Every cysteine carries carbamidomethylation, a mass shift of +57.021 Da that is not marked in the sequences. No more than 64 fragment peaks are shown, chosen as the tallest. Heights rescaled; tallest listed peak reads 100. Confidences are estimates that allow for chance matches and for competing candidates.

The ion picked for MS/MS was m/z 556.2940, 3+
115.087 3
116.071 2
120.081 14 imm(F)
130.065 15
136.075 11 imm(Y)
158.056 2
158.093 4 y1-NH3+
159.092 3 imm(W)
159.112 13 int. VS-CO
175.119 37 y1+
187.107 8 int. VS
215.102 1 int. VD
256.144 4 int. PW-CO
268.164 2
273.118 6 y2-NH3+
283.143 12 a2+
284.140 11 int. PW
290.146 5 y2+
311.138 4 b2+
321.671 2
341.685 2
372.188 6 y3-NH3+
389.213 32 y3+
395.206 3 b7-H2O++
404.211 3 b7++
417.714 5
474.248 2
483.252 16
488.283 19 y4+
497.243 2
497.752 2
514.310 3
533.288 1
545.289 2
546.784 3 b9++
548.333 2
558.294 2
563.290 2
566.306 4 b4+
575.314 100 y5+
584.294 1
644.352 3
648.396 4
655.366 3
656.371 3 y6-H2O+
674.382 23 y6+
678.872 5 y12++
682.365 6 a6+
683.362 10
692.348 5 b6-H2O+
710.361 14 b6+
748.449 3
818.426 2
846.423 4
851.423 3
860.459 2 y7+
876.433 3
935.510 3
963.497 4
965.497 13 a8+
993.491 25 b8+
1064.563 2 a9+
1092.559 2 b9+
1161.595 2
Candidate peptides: {"FYVRGSPWVSVVDR": "99%"}
Mods: none
Molecular formula: C78H115N21O20
Calculated monoisotopic mass: 1665.8627 Da
Precursor error: -1.5 ppm
Backbone bonds with an ion: 10 of 13
Species: Homo sapiens
Measured neutral mass: 1665.860 Da
Order taken from the database: F1-Y2, V3-R4, G5-S6

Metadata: Taxonomy: Homo sapiens. Digestion: trypsin. Ion dissociation was performed by HCD.